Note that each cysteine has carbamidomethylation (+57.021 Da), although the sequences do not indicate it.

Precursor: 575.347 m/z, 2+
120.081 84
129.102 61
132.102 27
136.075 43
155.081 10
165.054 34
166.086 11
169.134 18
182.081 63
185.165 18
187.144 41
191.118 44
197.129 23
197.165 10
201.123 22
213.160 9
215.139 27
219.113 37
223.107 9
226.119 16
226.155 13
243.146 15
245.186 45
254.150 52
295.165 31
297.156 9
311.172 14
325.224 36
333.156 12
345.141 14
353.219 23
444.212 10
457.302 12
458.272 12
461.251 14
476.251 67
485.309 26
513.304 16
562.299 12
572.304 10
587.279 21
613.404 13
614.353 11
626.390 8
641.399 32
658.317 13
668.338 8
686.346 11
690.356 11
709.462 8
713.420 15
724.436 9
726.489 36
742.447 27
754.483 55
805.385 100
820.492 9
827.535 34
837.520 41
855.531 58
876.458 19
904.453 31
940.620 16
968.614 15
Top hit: KLDKGVITLY
Estimated confidence: highly likely
Formula: C54H92N12O15
Matched intensity: 28%
Backbone bonds with an ion: 5 of 9
Observed mass: 1148.679 Da
Fragment annotation: immonium Y (136.075), y1 (182.081), y2 (295.165), b4 (485.309), a6 (613.404), b6 (641.399), a7 (726.489), b7 (754.483), a8 (827.535), b8-H2O (837.520), b8 (855.531), a9 (940.620), b9 (968.614)

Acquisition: The sample was obtained from Caenorhabditis elegans. Sample details: strain: syp-4::ha(ie29); gfp::cosa-1(meIs8); genotype: HA-tagged SYP-4, GFP-tagged COSA-1; material: meiotic nuclei from germline; time: young adult (48 hours after L1); medium: peptone-enriched nematode growth medium with E. coli OP50; treatment: bait: anti-HA antibody (SYP-4::HA); extract: anti-HA immunoprecipitation, in-gel digestion. Enzymatic digestion was performed using chymotrypsin.